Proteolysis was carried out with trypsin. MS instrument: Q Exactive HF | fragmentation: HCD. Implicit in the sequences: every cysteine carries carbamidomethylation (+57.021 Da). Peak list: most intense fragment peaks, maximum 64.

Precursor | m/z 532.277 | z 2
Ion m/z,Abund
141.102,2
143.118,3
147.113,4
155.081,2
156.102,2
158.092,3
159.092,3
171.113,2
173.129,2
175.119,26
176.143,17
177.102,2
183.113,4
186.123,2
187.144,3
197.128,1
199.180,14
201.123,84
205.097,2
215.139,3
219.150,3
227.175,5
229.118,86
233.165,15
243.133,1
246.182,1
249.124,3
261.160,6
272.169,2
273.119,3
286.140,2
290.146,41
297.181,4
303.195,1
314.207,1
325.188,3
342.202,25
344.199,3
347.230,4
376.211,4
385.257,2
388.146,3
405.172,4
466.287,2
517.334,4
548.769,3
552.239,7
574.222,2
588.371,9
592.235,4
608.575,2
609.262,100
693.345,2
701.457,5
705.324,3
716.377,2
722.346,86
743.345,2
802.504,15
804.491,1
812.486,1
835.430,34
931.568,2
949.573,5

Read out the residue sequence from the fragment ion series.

The precursor has m/z 532.277 and charge 2+, which gives a neutral mass of 1062.539 Da.

y-ion series, C-terminus onward, starting at 19.018 (water plus a proton):
y1 175.119: +156.101 = R
y2 290.146: +115.027 = D
y3 405.172: +115.026 = D
y4 552.239: +147.067 = F
y5 609.262: +57.023 = G
y6 722.346: +113.084 = L/I
y7 835.430: +113.084 = L/I
Difference between MH+ and the last y ion: 228.12 = a gap (could be D + L/I, or E + V, in either order)

b ladder from the N-terminus, baseline proton = 1.007:
b2 229.118: +228.111 = a gap (could be D + L/I, or E + V, or M + P, in either order)
b3 342.202: +113.084 = L/I

From these steps alone: <gap 228.111>LLGFDDR. Mass does not tell L from I, so L stands for either.

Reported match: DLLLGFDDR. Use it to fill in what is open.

The gap of 228.111 is DL, calculated 228.111.
Peptide mass: 1062.535 Da (calculated).

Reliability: 99%
Marked peaks:
143.118,internal LG-CO
158.092,y1-NH3
171.113,internal LG
175.119,y1
177.102,internal GF-CO
199.180,internal LL-CO
201.123,a2
205.097,internal GF
227.175,internal LL
229.118,b2
273.119,y2-NH3
290.146,y2
314.207,a3
342.202,b3
388.146,y3-NH3
405.172,y3
552.239,y4
592.235,y5-NH3
609.262,y5
705.324,y6-NH3
722.346,y6
835.430,y7